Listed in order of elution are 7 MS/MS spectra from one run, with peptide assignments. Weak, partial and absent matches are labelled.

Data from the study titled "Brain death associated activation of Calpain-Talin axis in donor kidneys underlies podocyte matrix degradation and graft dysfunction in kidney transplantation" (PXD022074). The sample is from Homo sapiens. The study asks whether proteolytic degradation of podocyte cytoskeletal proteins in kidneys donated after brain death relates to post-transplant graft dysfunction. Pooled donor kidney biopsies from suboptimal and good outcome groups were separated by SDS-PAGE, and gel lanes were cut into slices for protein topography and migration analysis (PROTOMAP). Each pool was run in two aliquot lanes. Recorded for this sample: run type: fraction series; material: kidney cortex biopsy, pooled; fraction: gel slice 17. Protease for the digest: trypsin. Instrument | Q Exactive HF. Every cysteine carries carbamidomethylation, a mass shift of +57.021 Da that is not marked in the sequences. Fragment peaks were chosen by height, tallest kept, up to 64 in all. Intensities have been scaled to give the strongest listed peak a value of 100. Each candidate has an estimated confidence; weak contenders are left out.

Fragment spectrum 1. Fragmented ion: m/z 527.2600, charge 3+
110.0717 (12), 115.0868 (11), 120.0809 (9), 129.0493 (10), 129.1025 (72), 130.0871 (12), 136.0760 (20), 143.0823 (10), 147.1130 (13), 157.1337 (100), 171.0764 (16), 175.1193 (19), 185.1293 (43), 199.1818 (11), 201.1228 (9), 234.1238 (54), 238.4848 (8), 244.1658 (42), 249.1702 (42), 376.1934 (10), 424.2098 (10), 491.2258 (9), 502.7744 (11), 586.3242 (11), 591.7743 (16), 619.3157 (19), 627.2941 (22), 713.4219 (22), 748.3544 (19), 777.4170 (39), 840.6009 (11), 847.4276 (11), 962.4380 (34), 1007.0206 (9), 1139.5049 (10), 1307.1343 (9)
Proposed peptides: {"ALAAAGYDVEKN(+0.98)NSR": 0.95}
Monoisotopic mass: 1578.7638 Da; Mass error: -3.6 ppm; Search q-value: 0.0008; Residues whose order the peaks leave open: A1-L2, G6-Y7, N13-S14
Peak assignments:
mz,ion
115.09,internal AA-28
136.08,imm. Y
143.08,internal AA
157.13,a2
175.12,y1
185.13,b2
376.19,y3
424.21,y7^2+
491.23,y4
591.77,y10^2+
619.32,y5
627.29,y11^2+
748.35,y6
847.43,y7
962.44,y8

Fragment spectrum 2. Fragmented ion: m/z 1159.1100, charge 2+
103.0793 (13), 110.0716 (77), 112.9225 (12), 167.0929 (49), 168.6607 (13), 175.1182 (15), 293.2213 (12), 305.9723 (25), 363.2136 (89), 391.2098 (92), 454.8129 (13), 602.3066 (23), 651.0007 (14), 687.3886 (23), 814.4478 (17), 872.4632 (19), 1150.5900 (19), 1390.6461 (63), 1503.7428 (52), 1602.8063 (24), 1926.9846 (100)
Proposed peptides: {"(+26.02)-VAGHPNIVINNAAGNFISPTER": 0.35}
Peak assignments:
mz,ion
110.07,imm. H
175.12,y1
363.21,a4
391.21,b4
602.31,b6
814.45,b8
1150.59,p-17^2+
1390.65,y13
1503.74,y14
1602.81,y15
1926.98,y18

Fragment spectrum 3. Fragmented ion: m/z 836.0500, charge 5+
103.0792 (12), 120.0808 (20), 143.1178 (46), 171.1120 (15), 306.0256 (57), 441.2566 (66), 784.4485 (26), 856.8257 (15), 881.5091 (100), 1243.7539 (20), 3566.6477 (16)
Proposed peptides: {"GISNM(+15.99)LDVN(+0.98)GLFTLSHITQLVLSHNKLTMVPPNIAELK selected as M+1": 0.35, "GISN(+0.98)M(+15.99)LDVNGLFTLSHITQLVLSHNKLTMVPPNIAELK selected as M+1": 0.05, "GISNM(+15.99)LDVNGLFTLSHITQLVLSHN(+0.98)KLTMVPPNIAELK selected as M+1": 0.05, "GISNMLDVNGLFTLSHITQLVLSHNKLTM(+15.99)VPPNIAELK selected as M+2": 0.05}
Peak assignments for the leading candidate:
mz,ion
120.08,imm. F
143.12,a2
171.11,b2
441.26,y8^2+
784.45,y7
881.51,y8

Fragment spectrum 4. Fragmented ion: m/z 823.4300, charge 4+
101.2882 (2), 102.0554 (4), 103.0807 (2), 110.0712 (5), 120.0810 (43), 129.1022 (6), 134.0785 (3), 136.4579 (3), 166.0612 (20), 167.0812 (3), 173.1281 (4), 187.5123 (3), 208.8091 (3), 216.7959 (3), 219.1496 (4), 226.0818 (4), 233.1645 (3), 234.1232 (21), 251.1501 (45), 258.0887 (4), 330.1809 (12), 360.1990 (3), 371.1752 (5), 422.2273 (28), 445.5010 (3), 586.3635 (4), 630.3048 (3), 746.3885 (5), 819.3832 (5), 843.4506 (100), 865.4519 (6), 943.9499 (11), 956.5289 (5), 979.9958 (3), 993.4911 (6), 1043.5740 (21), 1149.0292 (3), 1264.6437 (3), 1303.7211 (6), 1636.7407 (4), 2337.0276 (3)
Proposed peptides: {"IHPVSTMVKGMYGIENEVFLSLPCILNAR selected as M+2": 0.90}
Monoisotopic mass: 3287.6869 Da; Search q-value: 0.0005; Residues whose order the peaks leave open: I1-H2, P3-V8, K9-E17, F19-L20, N27-R29
Peak assignments:
mz,ion
102.06,imm. E
110.07,imm. H
120.08,imm. F
251.15,b2
258.09,internal PC
360.20,y3
371.18,internal LPC
422.23,y7^2+
586.36,y5
746.39,y6
843.45,y7
865.45,b8
943.95,b17^2+
956.53,y8
993.49,b18^2+
1043.57,y9
1303.72,y11

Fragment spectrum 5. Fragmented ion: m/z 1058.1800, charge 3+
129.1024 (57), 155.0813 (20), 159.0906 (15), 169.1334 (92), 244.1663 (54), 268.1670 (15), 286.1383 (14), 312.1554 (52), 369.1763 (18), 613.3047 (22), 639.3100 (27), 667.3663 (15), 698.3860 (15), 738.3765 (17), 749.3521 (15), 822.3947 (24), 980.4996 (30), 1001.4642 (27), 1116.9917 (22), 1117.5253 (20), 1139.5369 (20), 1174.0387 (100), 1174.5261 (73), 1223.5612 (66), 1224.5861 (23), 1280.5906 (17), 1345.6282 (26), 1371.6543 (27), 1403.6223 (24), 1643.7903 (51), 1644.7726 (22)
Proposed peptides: {"LGPVDMLVNCAGMAVSGKFEDLEVSTFER selected as M+1": 0.90}
Monoisotopic mass: 3170.5086 Da; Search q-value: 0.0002; Residues whose order the peaks leave open: L1-P3, V4-D5, N9-A11, G12-V15, S16-K18, E20-D21, L22-E23, S25-R29
Peak assignments:
mz,ion
155.08,internal GP
268.17,b3
312.16,internal PVD
369.18,internal GPVD
613.30,b6
639.31,y5
738.38,y6
822.39,y14^2+
980.50,y8
1001.46,y18^2+
1174.04,y21^2+
1223.56,y22^2+
1224.59,y10
1345.63,y24^2+
1371.65,y11
1643.79,y14

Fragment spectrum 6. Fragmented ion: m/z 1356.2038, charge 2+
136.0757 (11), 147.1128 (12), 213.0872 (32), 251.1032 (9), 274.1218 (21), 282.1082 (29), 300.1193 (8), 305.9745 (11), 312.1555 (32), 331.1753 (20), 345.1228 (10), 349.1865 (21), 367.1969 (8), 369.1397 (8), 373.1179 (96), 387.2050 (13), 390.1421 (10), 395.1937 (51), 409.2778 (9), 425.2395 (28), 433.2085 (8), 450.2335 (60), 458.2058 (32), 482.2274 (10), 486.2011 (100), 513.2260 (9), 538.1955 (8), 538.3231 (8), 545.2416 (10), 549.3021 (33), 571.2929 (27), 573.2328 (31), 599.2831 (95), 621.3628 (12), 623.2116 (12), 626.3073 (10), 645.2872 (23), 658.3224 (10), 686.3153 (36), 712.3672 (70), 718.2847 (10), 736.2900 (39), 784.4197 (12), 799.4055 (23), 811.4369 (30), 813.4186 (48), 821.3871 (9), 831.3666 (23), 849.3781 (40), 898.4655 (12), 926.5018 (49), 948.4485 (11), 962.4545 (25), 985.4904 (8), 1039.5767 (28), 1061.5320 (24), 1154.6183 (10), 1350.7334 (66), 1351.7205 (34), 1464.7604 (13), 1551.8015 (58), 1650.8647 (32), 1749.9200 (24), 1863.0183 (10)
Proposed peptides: {"YSPDCIIIVVSNPVDILTYVTW(+15.99)K": 0.90}
Monoisotopic mass: 2710.3928 Da; Mass error: +0.1 ppm; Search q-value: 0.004; Residues whose order the peaks leave open: Y1-S2, P3-C5, P13-V14
Peak assignments:
mz,ion
136.08,imm. Y
147.11,y1
213.09,internal PD
251.10,b2
274.12,internal CI
282.11,internal SPD-18
300.12,internal SPD
312.16,internal PVD
331.18,y2-18
349.19,y2
373.12,internal PDC
387.21,internal CII
425.24,internal PVDI
433.21,y3-17
450.23,y3
486.20,internal PDCI
538.32,internal PVDIL
549.30,y4
599.28,internal PDCII
623.21,b5
712.37,y5
718.28,b6-18
736.29,b6
813.42,y6
821.39,a7
831.37,b7-18
849.38,b7
926.50,y7
962.45,b8
1039.58,y8
1061.53,b9
1154.62,y9
1350.73,y11
1464.76,y12
1551.80,y13
1650.86,y14
1749.92,y15
1863.02,y16

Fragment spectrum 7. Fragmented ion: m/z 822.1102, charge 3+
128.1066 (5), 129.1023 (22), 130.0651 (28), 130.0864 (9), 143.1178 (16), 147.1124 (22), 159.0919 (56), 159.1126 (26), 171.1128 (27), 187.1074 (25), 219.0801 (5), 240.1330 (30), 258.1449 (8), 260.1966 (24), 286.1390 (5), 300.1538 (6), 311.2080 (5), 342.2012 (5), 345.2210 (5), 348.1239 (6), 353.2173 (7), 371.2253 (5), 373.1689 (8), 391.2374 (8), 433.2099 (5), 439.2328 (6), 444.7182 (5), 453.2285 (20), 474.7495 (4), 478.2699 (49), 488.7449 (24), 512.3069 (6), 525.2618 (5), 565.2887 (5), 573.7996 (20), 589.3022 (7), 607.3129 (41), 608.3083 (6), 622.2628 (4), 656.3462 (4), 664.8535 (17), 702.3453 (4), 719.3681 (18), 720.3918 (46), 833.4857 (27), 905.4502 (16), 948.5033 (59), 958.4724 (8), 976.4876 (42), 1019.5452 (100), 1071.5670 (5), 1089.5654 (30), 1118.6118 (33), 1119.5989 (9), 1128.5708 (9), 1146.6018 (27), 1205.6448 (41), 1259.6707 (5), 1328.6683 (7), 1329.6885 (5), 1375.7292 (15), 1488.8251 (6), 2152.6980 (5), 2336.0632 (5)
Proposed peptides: {"(+42.01)-LKGYTNWAIGLSVADLIESMLK": 0.70}
Peak assignments:
mz,ion
128.11,a1
129.10,y1-18
130.09,y1-17
147.11,y1
159.09,imm. W
159.11,internal SV-28
171.11,b3^2+
187.11,internal SV
219.08,internal SM
240.13,internal GLS-18
258.14,internal GLS
260.20,y2
286.14,internal VAD
300.15,internal ADL
342.20,internal DLI
348.12,internal ESM
371.23,internal IGLS
373.17,internal SVAD
391.24,y3
444.72,b7-17^2+
453.23,b7^2+
474.75,y8^2+
478.27,y4
488.74,b8^2+
565.29,b10-17^2+
573.80,b10^2+
589.30,y5-18
607.31,y5
664.85,b12-18^2+
702.35,b6-17
719.37,b6
720.39,y6
833.49,y7
905.45,b7
948.50,y8
958.47,b8-18
976.49,b8
1019.55,y9
1071.57,b9-18
1089.57,b9
1118.61,y10
1128.57,b10-18
1146.60,b10
1205.64,y11
1259.67,b11
1329.69,b12-17
1375.73,y13
1488.83,y14